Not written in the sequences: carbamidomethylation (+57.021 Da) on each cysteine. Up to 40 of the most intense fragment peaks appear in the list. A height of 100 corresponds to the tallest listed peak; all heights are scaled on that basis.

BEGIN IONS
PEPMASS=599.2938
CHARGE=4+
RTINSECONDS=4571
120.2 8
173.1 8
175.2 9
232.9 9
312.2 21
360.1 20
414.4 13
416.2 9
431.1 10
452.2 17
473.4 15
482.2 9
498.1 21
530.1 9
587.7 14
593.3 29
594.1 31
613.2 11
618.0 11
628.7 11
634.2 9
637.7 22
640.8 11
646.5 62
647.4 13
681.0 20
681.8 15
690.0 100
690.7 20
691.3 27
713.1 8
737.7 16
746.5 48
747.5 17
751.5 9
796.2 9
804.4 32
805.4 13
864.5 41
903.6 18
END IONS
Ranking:
- MEAPFDLVLSGGTLVNHDGEHR (confidence 0.99)
Modifications: none
Molecular formula: C103H160N30O34S
Monoisotopic mass: 2393.1434 Da
Intensity explained: 57%
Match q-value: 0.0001
Neutral mass: 2393.146 Da
Fragment assignments:
175.2  y(1)
312.2  y(2)
613.2  y(5)
864.5  y(7)
618.0  y(11)²⁺
646.5  y(12)²⁺
690.0  y(13)²⁺
746.5  y(14)²⁺
796.2  y(15)²⁺
691.3  b(6)
804.4  b(7)
903.6  b(8)
681.0  y(13)-H2O²⁺
498.1  y(4) or y(14)³⁺
120.2  immonium F
805.4  b(7) 13C

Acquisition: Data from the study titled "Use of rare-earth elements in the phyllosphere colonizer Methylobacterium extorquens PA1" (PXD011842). Sample origin: Methylorubrum extorquens PA1. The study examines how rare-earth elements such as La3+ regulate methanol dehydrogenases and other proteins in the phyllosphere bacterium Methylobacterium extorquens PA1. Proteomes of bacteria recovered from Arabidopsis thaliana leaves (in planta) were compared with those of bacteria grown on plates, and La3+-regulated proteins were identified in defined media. The sample: strain: PA1; material: bacterial cells; setting: in planta (Arabidopsis thaliana phyllosphere). Proteins were digested with trypsin. Run on Orbitrap Fusion, fragmented with HCD. Low-resolution MS/MS; allow 0.5 m/z on fragment masses.